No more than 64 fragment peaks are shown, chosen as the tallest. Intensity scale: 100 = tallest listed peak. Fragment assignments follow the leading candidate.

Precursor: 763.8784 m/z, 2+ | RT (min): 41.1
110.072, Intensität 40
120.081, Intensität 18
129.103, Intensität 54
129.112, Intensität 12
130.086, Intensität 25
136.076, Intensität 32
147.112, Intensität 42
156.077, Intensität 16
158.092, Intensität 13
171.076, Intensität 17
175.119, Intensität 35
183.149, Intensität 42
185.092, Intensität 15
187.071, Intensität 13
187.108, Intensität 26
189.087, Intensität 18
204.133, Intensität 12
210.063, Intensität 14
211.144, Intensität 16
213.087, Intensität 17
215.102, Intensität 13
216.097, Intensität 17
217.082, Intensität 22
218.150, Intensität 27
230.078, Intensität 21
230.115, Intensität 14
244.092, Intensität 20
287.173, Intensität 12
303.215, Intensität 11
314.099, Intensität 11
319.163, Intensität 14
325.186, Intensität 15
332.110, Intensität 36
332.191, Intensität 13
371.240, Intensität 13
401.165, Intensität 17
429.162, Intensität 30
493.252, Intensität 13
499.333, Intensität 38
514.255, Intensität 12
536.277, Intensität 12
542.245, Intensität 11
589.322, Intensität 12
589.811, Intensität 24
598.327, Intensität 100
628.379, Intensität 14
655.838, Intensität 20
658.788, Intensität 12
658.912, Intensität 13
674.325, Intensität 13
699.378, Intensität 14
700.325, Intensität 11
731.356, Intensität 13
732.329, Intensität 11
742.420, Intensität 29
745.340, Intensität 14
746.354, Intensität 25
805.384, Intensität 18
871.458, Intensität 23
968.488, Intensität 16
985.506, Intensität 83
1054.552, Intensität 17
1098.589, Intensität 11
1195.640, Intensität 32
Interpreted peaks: y1-H2O 129.103, Imm-R 129.112, y1-NH3 130.086, y1 147.112, int(PI-CO) 183.149, int(DP-CO) 185.092, a2 189.087, int(PI) 211.144, int(DP) 213.087, int(NE-CO) 216.097, b2 217.082, int(NE) 244.092, y2 303.215, b3-H2O 314.099, int(PIN) 325.186, b3 332.110, a4 401.165, b4 429.162, y8++ 493.252, y4 499.333, b5 542.245, y10-H2O++ 589.322, y10-NH3++ 589.811, y10++ 598.327, y5 628.379, y11++ 655.838, y6 742.420, y7 871.458, y8-NH3 968.488, y8 985.506, y9 1098.589, y10 1195.640
What it could be:
1. TDDPINENEPVRK	near certain
PTMs: none; Monoisotopic mass: 1525.7372 Da; Error: +3.3 ppm; Bonds covered: 10 of 12; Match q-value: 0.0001; Protein: Decapping nuclease (CELE_Y47H10A.5, Q9U2B4); Taxon: Caenorhabditis elegans

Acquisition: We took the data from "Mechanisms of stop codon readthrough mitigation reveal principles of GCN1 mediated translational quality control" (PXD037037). The study's record names Caenorhabditis elegans and Homo sapiens. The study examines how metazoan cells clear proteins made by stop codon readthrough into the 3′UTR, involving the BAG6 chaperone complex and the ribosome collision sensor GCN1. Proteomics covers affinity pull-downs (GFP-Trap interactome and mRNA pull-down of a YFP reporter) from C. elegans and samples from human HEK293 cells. Proteins were subjected to digestion with trypsin. Acquisition: HCD on Q Exactive HF.